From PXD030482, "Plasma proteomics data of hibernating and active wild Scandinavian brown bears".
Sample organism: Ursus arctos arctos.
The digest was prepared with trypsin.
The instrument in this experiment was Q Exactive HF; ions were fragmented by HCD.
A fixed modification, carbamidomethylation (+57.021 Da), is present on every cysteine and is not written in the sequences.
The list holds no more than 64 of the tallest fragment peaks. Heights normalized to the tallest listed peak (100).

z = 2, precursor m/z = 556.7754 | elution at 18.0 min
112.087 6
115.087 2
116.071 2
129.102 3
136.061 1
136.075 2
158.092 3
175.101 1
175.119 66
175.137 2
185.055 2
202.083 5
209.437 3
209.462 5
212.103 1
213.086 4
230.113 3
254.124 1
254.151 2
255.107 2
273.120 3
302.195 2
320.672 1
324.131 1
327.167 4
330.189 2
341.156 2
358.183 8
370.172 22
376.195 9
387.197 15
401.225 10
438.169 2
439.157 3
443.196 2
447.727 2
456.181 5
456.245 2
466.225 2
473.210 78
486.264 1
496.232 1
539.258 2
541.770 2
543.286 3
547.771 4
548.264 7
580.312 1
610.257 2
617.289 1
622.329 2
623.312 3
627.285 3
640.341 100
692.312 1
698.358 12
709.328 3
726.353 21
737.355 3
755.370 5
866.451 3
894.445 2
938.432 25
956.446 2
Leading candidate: SNRDPGVPDR
Match probability: 99%
Could also be: n/a
Modifications: none
Monoisotopic mass: 1111.5370 Da
Mass error: -0.7 ppm
Backbone bonds with an ion: 7 of 9
Cleavage: one end was not made by the enzyme
Assigned peaks:
- 112.087: immonium R-NH3
- 158.092: y1-NH3
- 175.119: y1
- 185.055: b2-NH3
- 202.083: b2
- 213.086: int. DP
- 254.151: int. PGV
- 273.120: y2-NH3
- 320.672: y6 2+
- 330.189: a3
- 341.156: b3-NH3
- 358.183: b3
- 370.172: y3-NH3
- 387.197: y3
- 447.727: y8-NH3 2+
- 456.181: b4-NH3
- 456.245: y8 2+
- 473.210: b4
- 486.264: y4
- 543.286: y5
- 547.771: precursor-H2O 2+
- 548.264: precursor-NH3 2+
- 610.257: b6-NH3
- 622.329: y6-H2O
- 623.312: y6-NH3
- 627.285: b6
- 640.341: y6
- 698.358: a7
- 709.328: b7-NH3
- 726.353: b7
- 737.355: y7-H2O
- 755.370: y7
- 894.445: y8-NH3
- 938.432: b9